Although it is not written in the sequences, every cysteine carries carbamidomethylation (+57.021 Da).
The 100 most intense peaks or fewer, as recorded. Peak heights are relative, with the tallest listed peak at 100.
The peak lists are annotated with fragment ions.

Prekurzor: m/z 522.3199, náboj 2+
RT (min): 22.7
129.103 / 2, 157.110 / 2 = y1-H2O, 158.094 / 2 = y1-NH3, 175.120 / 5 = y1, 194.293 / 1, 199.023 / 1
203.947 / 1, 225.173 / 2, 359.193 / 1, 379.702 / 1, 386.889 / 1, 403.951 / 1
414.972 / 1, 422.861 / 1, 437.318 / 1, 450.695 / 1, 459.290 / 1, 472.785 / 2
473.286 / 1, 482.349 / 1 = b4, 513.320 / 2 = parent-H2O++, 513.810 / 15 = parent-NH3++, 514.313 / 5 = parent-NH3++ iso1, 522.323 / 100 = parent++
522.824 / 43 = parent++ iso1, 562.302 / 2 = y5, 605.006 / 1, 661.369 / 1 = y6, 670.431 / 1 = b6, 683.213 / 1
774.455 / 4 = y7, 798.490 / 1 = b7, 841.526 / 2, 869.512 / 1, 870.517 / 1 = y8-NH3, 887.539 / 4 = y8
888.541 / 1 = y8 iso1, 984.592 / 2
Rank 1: RLLVTSQAR
Reliability: 99%
Theoretical neutral mass: 1042.6247 Da; Precursor mass error: +0.5 ppm; Bond coverage: 7 of 8; Precursor neutral mass: 1042.625 Da

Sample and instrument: The protease used was trypsin. Instrument and fragmentation method: Orbitrap Exploris 480, HCD.